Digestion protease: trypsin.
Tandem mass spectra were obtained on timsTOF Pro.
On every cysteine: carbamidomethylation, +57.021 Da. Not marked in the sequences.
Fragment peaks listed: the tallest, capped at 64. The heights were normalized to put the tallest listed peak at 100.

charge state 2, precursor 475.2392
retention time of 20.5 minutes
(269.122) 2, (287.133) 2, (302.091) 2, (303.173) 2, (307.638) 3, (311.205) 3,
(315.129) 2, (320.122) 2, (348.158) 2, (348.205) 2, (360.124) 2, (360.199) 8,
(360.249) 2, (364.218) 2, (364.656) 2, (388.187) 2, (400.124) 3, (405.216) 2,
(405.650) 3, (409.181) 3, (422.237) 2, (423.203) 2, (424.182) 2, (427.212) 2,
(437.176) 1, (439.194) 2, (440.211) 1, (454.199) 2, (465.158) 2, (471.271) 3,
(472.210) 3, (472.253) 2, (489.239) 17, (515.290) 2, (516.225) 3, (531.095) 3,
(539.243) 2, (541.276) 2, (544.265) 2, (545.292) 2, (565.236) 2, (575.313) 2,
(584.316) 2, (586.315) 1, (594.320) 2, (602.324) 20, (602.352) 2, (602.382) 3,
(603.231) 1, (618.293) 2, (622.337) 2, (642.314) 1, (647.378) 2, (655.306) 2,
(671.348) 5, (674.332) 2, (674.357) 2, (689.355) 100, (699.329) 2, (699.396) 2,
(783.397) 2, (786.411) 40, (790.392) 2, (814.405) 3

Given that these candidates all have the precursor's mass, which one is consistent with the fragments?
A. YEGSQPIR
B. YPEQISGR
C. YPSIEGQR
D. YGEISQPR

Best fit: C
The counts of b and y ions that match are 2 for A, 2 for B, 7 for C and 1 for D.

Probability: 0.99
Peak identities: 303.173 y2; 315.129 EGQ internal; 348.158 b3; 360.199 y3; 472.210 y4-17; 489.239 y4; 584.316 y5-18; 602.324 y5; 671.348 y6-18; 689.355 y6; 786.411 y7